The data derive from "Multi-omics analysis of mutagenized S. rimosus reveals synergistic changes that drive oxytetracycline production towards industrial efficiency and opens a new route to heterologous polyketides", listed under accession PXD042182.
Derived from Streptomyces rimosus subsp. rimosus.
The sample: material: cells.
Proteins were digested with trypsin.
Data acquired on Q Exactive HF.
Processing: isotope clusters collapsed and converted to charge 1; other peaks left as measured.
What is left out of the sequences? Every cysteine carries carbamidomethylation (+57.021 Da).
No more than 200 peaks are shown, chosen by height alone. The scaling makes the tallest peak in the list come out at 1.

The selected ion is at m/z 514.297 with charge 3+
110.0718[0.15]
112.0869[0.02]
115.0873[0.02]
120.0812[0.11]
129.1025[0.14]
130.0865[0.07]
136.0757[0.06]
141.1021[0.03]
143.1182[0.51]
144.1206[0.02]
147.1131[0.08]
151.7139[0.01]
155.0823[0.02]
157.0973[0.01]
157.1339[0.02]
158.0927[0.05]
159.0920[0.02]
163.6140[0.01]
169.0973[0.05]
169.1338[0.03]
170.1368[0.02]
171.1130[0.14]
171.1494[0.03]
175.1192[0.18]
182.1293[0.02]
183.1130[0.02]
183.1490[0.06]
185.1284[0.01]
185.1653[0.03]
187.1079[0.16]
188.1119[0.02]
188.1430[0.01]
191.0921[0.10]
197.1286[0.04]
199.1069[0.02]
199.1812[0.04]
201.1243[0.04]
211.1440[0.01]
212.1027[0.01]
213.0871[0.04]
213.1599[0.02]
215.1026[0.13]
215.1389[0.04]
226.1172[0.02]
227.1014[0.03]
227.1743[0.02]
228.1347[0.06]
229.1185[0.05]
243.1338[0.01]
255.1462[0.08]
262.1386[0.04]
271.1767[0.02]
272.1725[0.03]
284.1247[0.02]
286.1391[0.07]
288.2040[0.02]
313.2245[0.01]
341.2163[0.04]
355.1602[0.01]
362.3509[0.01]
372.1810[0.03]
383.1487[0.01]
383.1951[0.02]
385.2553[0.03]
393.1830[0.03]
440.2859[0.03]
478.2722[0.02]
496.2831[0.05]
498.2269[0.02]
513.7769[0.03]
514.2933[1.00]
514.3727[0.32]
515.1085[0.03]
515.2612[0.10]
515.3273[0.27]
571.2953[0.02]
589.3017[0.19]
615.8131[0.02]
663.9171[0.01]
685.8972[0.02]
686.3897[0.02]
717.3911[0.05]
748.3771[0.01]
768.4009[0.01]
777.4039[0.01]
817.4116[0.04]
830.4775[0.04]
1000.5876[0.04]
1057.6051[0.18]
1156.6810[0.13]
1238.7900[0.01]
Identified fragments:
- 147.11: y(1)+
- 262.14: y(2)+
- 393.18: y(3)+
- 589.30: y(5)+
- 717.39: y(6)+
- 830.48: y(7)+
- 1000.59: y(9)+
- 1057.61: y(10)+
- 1156.68: y(11)+
- 685.90: y(13)++
- 171.11: b(2)+
- 286.14: b(3)+
- 129.10: y(1)-H2O+
- 130.09: y(1)-NH3+
- 571.30: y(5)-H2O+
- 143.12: a(2)+
- 228.13: int(GGL)
- 341.22: int(GGLL)
- 144.12: a(2)+ isotope
First choice: GIDVVGGLLKPVMDK (confidence 0.99)
PTMs: none | Molecular formula: C69H121N17O20S | Calculated monoisotopic mass: 1539.8695 Da | Share of listed intensity explained: 31% | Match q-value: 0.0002 | Protein match: Siderophore-binding lipoprotein YfiY (yfiY3, A0ABY3Z1K9) | Residues: 113-127 | Taxon: Streptomyces rimosus | Residues whose order the peaks leave open: G1-I2, G7-L8, P11-V12